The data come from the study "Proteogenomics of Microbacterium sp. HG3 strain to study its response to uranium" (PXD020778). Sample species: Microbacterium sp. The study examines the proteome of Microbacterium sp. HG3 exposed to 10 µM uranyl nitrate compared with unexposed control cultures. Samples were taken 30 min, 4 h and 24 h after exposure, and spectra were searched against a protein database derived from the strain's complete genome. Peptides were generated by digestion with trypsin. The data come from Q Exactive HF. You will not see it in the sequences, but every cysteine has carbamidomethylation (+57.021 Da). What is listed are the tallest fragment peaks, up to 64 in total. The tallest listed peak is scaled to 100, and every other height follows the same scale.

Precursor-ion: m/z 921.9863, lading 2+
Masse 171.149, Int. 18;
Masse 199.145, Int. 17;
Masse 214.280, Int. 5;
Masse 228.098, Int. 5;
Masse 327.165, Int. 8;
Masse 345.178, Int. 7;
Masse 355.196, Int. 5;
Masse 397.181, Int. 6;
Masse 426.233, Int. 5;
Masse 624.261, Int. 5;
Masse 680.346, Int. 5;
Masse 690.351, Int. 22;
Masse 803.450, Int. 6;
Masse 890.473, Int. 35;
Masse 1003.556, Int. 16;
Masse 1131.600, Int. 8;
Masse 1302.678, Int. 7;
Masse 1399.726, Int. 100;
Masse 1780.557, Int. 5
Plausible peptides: {"VVSSAPGNQISLGTTGQAR": "highly likely"}
PTMs: none; Theoretical neutral mass: 1841.9595 Da; Precursor error: -0.8 ppm; Intensity explained: 88%; Cleavages seen: 8 of 18; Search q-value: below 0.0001; Precursor neutral mass: 1841.958 Da; Stretches of unproven order: S3-A5, G7-N8, G13-R19
Explained peaks: 171.15 = a2; 199.15 = b2; 345.18 = internal VSSA; 355.20 = b4-H2O; 397.18 = internal PGNQ; 426.23 = b5-H2O; 690.35 = y7; 803.45 = y8; 890.47 = y9; 1003.56 = y10; 1131.60 = y11; 1302.68 = y13; 1399.73 = y14